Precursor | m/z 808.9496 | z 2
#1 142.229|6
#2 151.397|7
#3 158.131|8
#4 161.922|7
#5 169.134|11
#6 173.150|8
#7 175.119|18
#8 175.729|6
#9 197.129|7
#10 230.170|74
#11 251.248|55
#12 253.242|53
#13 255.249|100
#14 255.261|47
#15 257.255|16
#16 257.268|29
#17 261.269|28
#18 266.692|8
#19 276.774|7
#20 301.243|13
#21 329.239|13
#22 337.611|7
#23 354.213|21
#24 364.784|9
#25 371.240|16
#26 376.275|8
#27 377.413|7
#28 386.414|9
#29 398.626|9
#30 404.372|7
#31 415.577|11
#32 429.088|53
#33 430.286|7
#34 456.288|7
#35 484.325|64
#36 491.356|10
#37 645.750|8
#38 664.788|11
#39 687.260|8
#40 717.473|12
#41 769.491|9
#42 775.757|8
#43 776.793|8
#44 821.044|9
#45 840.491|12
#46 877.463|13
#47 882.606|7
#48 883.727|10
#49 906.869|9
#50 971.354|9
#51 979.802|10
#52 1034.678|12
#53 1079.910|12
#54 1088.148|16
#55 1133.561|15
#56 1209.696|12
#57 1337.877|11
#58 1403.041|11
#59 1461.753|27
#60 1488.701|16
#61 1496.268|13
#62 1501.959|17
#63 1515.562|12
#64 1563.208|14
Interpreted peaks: 175.119 (y1), 371.240 (y3), 484.325 (y4), 840.491 (y7), 329.239 (b1), 430.286 (b2), 354.213 (y3-NH3), 301.243 (a1), 230.170 (whole tag)
Proposed peptides: {"[TMT6plex]-VTMTDQLDLPVR": "high"}
Theoretical neutral mass: 1615.8806 Da | Bond coverage: 6 of 11 | Taxon: Cyprinodon variegatus | Residues the ladder does not order: M3-D5, Q6-D8, P10-V11

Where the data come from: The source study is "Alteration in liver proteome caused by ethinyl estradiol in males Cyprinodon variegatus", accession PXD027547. The sample was taken from Cyprinodon variegatus. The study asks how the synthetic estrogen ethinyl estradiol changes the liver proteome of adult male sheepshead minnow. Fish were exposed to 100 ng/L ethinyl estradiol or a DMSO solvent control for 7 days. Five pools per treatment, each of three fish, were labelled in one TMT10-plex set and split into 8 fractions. The sample: run type: fraction series; material: liver; sex: male; TMT mix: 5 ethinyl estradiol 100 ng/L pools and 5 solvent control (DMSO) pools; time: 7 days exposure. The digesting enzyme was trypsin. Spectrometer: LTQ Orbitrap Elite.